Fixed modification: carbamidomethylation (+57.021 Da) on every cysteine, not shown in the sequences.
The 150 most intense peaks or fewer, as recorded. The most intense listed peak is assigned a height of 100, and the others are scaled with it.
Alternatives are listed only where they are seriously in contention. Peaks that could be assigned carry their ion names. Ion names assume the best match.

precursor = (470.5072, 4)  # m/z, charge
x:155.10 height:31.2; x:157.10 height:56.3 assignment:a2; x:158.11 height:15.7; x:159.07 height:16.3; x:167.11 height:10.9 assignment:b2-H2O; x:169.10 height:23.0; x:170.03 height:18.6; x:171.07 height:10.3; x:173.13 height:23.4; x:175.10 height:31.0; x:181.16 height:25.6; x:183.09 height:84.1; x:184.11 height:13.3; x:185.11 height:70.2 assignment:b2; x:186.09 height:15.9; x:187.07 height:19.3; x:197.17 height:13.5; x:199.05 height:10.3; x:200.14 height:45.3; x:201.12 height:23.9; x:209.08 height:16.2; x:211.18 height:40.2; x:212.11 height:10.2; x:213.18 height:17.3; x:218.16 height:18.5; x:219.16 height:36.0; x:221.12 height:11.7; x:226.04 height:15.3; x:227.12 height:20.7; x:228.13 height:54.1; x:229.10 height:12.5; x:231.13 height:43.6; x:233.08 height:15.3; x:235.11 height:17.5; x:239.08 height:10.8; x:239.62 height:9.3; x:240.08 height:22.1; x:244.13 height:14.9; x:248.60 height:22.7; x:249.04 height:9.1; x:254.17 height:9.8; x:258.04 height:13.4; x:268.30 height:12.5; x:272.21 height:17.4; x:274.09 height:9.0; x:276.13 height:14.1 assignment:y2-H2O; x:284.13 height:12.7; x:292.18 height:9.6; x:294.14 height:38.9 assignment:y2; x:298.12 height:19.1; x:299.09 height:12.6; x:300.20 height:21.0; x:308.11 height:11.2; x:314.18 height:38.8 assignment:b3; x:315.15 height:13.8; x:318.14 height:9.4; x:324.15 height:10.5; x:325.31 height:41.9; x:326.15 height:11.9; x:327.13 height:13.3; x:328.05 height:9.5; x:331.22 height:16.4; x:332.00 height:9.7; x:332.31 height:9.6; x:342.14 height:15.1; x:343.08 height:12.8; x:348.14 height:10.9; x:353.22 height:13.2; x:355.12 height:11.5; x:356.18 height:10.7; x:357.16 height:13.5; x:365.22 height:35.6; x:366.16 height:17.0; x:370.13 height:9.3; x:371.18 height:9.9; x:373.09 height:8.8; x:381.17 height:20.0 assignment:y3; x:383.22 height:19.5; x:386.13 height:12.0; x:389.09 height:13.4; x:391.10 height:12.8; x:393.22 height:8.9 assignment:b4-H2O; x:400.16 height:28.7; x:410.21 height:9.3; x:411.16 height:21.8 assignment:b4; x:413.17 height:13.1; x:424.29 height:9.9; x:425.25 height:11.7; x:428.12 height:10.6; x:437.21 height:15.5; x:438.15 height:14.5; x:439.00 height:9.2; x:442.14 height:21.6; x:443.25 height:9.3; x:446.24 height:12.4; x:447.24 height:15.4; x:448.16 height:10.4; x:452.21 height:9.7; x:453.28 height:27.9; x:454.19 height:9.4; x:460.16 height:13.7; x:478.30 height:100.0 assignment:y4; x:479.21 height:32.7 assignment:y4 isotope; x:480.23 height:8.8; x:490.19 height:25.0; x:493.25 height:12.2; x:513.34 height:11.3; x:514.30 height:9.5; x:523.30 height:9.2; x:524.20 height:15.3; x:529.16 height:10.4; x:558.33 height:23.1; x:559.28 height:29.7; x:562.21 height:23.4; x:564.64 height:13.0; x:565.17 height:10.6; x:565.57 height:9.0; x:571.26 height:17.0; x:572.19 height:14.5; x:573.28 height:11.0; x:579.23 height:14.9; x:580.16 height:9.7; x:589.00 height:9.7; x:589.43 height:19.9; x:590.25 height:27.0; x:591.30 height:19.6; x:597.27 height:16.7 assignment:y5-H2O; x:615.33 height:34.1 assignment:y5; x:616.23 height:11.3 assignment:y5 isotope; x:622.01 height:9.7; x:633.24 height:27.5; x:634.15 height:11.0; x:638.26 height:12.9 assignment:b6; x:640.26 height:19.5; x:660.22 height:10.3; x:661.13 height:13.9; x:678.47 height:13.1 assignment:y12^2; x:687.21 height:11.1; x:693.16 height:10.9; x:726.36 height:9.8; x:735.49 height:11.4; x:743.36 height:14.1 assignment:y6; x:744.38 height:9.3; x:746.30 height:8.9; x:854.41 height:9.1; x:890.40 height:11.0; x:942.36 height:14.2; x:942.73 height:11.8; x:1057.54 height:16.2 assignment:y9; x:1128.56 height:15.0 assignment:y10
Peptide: LAEPINLADAQKHPSFK
Chance of being right: 99%
Modified residues: none | Monoisotopic mass: 1877.9999 Da | Precursor mass error: -0.1 ppm | Bond coverage: 12 of 16 | Protein: Phosphoenolpyruvate-dependent phosphotransferase system (ptsP, P37177) | Protein positions: 81-97 | Taxon: Escherichia coli | Residues whose order the peaks leave open: L1-A2, D9-Q11, F16-K17

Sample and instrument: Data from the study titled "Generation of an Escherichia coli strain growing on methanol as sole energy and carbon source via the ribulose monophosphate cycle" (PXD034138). The sample was obtained from Escherichia coli. Sample details: material: cells. The proteins had been digested by trypsin. Measured on Orbitrap Fusion Lumos. Fragment masses are of low resolution, good to about 0.5 m/z.